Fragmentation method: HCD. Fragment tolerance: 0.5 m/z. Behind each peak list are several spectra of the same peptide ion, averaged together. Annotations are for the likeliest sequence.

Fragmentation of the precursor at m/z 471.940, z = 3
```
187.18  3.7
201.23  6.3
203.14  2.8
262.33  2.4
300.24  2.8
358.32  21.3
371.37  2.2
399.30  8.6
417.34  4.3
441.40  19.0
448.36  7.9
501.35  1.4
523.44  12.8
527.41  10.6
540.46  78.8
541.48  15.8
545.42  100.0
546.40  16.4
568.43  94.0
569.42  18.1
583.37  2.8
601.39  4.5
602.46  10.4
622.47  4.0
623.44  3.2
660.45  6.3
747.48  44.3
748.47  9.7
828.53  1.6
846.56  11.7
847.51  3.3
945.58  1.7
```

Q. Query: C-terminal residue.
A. Lysine, K.

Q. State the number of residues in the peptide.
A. Residue count: 13.

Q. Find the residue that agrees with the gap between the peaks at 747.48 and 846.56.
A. The step is 99.08; valine (V) has residue mass 99.07 and matches it.

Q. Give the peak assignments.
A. y4 = 448.36 | y5 +P = 545.42 | y6 +D = 660.45 | y7 +S = 747.48 | y8 +V = 846.56 | y9 +V = 945.58 | b5 = 568.43 | y8-H2O = 828.53 | a4 = 441.40 | a5 = 540.46 | b10(2+) or y5-H2O = 527.41 | y5 isotope = 546.40 | b5 isotope = 569.42 | y7 isotope = 748.47 | y8 isotope = 847.51

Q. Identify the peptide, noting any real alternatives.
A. RLAQVVSDPSLTK
Assignment confidence: 99%

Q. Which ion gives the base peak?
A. Identity of m/z 545.42: y5 - the last 5 residues (PSLTK), charge 1+.

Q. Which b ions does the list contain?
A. b5.

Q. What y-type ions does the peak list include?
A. y4, y5, y6, y7, y8 and y9.

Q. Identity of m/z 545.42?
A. Ion y5 is the peak at m/z 545.42: the last 5 residues (PSLTK), charge 1+.